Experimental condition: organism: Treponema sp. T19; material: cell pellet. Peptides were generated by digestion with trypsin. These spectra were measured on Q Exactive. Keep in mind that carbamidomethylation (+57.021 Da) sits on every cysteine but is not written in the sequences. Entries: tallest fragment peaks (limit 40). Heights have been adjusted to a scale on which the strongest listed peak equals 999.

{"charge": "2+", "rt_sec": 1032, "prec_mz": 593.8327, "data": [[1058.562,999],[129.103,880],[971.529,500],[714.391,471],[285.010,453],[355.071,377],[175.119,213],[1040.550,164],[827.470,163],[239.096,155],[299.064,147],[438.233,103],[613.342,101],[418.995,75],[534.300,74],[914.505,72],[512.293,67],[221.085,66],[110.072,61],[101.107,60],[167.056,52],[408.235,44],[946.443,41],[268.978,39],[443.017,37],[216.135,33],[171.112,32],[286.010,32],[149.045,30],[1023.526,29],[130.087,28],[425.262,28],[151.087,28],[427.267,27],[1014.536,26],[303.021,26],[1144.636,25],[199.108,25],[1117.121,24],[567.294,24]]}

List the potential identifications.
KSGSITTSHLR
Match confidence: firm
Lower-ranked matches: none

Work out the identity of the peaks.
101.11 is a1 | 110.07 is H immonium | 175.12 is y1 | 199.11 is b2-NH3 | 216.14 is b2 | 408.24 is y3-NH3 | 425.26 is y3 | 512.29 is y4 | 613.34 is y5 | 714.39 is y6 | 827.47 is y7 | 914.51 is y8 | 971.53 is y9 | 1040.55 is y10-H2O | 1058.56 is y10